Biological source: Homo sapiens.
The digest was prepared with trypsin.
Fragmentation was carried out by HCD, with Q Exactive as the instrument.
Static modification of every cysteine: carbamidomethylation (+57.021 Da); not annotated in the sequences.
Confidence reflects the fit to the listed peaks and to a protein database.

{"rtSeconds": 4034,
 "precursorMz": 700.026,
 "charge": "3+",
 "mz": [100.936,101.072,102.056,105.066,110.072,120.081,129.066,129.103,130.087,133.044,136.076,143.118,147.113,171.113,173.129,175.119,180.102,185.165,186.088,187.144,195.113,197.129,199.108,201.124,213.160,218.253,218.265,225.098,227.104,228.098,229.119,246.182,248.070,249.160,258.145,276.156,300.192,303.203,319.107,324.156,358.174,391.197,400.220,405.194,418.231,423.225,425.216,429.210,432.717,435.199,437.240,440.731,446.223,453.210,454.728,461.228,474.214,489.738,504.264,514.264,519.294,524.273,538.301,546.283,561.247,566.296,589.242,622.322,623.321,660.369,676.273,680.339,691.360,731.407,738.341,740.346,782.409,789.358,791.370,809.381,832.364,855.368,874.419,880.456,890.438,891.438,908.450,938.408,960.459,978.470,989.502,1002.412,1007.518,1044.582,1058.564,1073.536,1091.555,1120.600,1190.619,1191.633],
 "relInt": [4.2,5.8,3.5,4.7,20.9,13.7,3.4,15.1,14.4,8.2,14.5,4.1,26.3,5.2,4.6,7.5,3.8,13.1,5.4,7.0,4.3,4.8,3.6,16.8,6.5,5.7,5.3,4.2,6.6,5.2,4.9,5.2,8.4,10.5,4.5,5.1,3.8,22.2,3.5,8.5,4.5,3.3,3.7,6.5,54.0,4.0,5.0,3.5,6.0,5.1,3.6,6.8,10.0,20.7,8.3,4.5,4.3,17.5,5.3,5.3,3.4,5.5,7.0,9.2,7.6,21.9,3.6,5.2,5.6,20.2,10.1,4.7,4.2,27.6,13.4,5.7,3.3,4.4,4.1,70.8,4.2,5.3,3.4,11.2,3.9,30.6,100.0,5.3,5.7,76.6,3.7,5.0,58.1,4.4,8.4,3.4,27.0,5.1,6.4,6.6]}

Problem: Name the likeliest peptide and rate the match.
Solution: DLSHIGDAVVISCAK[GG]DGVK
P(correct): 99%

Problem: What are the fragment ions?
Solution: [(110.072, "Imm-H"), (129.103, "y1-H2O"), (130.087, "y1-NH3"), (133.044, "Imm-C(cam)"), (143.118, "int(IG-CO)"), (147.113, "y1"), (171.113, "int(IG)"), (185.165, "int(VI-CO)"), (201.124, "a2"), (213.160, "int(VI)"), (225.098, "int(SH)"), (229.119, "b2"), (246.182, "y2"), (248.070, "int(SC)"), (300.192, "int(VIS)"), (303.203, "y3"), (319.107, "int(SCA)"), (358.174, "int(K[GG]D)"), (400.220, "y4-H2O"), (405.194, "b8++"), (418.231, "y4"), (425.216, "a4"), (429.210, "int(AK[GG]D)"), (435.199, "b4-H2O"), (446.223, "y7++"), (453.210, "b4"), (454.728, "b9++"), (474.214, "int(CAK[GG])"), (489.738, "y8++"), (504.264, "b10++"), (514.264, "int(K[GG]DGV)"), (538.301, "a5"), (546.283, "y9++"), (561.247, "int(SCAK[GG])"), (566.296, "b5"), (589.242, "int(CAK[GG]D)"), (623.321, "b6"), (660.369, "y5"), (731.407, "y6"), (738.341, "b7"), (791.370, "b8-H2O"), (809.381, "b8"), (874.419, "y7-NH3"), (880.456, "a9"), (890.438, "b9-H2O"), (891.438, "y7"), (908.450, "b9"), (960.459, "y8-H2O"), (978.470, "y8"), (989.502, "b10-H2O"), (1007.518, "b10"), (1073.536, "y9-H2O"), (1091.555, "y9"), (1120.600, "b11"), (1190.619, "y10")]

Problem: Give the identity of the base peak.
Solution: Assignment for m/z 908.450: b9, i.e. the first 9 residues (DLSHIGDAV), charge 1+.

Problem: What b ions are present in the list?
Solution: b2, b4, b5, b6, b7, b8, b9, b10 and b11.

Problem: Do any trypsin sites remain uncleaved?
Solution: None.

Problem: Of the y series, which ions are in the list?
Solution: y1, y2, y3, y4, y5, y6, y7, y8, y9 and y10.